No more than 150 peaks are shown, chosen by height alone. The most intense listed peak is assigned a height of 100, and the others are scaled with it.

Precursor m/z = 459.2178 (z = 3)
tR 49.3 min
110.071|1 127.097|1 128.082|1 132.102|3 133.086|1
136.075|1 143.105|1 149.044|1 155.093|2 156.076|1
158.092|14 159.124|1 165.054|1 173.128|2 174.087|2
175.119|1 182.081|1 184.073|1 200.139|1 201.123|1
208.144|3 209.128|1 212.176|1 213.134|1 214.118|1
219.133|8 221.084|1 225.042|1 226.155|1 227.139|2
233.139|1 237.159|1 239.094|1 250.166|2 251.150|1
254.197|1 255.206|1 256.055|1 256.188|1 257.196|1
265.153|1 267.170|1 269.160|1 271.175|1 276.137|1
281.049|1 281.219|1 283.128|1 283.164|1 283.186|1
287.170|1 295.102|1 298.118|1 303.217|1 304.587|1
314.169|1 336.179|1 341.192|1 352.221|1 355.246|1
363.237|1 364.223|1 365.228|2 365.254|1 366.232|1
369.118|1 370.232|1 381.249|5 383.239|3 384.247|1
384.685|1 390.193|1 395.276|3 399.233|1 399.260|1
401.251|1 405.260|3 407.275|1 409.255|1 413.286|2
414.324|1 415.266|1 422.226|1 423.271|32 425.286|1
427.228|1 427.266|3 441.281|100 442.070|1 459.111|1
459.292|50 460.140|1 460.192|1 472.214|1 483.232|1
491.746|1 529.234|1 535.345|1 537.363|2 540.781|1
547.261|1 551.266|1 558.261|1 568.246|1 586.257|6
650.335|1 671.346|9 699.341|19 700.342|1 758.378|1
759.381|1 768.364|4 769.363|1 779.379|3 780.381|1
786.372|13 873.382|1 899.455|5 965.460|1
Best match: RQHEVEWQTY, 0.60
Precursor neutral mass: 1374.632 Da
Matched peaks:
110.07	immonium H
136.08	immonium Y
182.08	y1
276.14	b4++
283.13	y2
390.19	b6++
422.23	b3
483.23	b7++
547.26	b8++
551.27	b4
650.34	b5
779.38	b6
780.38	b6 isotope
965.46	b7

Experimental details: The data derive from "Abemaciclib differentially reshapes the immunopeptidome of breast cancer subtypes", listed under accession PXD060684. Origin (species): Homo sapiens. Conditions of this sample: strain: CAMA-1; material: cell line; health: breast adenocarcinoma (HR+); treatment: abemaciclib. The peptides under study were measured in the absence of a protease digestion step. Data were collected on LTQ FT.